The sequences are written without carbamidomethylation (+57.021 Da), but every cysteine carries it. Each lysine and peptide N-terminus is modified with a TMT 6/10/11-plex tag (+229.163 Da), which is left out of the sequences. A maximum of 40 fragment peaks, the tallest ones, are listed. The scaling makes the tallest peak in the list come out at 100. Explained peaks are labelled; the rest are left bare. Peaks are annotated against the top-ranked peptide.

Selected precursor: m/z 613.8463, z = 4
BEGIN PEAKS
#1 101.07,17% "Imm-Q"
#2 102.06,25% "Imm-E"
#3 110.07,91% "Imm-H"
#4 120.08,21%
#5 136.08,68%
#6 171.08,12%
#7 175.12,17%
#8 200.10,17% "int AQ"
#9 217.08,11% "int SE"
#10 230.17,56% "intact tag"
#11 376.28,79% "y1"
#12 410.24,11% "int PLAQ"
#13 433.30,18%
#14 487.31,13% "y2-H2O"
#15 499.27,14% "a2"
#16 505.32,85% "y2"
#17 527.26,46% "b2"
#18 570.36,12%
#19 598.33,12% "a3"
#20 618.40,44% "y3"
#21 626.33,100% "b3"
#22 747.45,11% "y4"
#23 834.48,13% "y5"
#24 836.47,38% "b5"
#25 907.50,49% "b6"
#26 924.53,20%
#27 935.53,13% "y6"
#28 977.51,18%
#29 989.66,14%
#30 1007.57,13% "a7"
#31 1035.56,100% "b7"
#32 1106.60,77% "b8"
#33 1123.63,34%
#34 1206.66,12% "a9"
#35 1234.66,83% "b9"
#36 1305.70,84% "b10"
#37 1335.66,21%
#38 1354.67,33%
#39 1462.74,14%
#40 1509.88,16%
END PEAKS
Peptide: CHVPLAQAQALVTSELEK
Confidence: 0.99
Other possibilities: none found
Elemental formula: C102[13C]8H184N26[15N]2O32S
Calculated mass: 2451.3561 Da
Precursor mass error: -0.0 ppm
Backbone bonds with an ion: 14 of 17
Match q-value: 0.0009
Protein match: Protein FAM136A (FAM136A, Q96C01)
Position in protein: 57-74
Species: Homo sapiens
Measured neutral mass: 2451.356 Da
Residues whose order the peaks leave open: C1-H2, P4-L5, L11-V12

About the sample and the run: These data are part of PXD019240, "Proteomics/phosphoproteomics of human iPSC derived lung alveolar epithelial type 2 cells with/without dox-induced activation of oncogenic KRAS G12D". organism=Homo sapiens. Recorded for this sample: strain: iPSC line with NKX2-1 GFP and SFTPC tdTomato reporters; material: iPSC-derived alveolar epithelial type 2 cells; genotype: doxycycline-inducible KRAS G12D in AAVS1; extract: whole proteome; tmt mix: doxycycline vs vehicle. The enzyme used for digestion was trypsin. Acquired on Q Exactive HF-X. Where isotope peaks gave a fragment's charge, it was converted to its singly charged m/z.